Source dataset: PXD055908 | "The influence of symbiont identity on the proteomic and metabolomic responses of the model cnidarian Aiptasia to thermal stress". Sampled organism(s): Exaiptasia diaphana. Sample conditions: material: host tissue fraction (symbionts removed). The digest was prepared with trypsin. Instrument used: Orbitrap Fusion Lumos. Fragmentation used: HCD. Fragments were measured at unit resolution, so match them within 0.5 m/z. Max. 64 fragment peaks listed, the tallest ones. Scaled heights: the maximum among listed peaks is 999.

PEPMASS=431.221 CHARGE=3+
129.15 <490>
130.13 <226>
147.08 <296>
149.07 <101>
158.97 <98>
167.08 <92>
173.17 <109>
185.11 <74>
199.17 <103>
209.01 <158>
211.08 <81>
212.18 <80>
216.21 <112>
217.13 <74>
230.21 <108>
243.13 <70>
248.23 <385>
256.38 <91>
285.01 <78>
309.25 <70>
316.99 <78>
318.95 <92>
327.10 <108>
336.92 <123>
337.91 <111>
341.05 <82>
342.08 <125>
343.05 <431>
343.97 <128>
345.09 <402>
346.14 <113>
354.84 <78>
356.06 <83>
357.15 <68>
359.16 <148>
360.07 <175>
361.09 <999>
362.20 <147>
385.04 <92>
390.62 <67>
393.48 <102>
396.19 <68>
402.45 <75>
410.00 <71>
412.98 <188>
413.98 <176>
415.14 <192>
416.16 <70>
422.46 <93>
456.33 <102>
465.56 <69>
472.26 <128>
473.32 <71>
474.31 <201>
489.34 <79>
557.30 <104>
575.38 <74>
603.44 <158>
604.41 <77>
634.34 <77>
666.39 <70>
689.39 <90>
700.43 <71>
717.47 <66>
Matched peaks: 129.15 -> y1-H2O; 147.08 -> y1; 173.17 -> b3++; 199.17 -> b2-NH3; 216.21 -> b2; 230.21 -> y2-H2O; 248.23 -> y2; 345.09 -> b6++ or b3; 359.16 -> y6++; 402.45 -> b7++; 410.00 -> y7++; 474.31 -> b4 or y8++; 489.34 -> y4; 557.30 -> b5-H2O; 575.38 -> b5; 603.44 -> y5; 604.41 -> y5 isotope; 689.39 -> b6; 700.43 -> y6-NH3; 717.47 -> y6
Candidates:
1. KSEETNNQLTK [0.99]
PTMs: none
Formula: C52H90N16O22
Calculated mass: 1290.6416 Da
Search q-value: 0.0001
Observed mass: 1290.641 Da
Stretches of unproven order: K1-S2, Q8-L9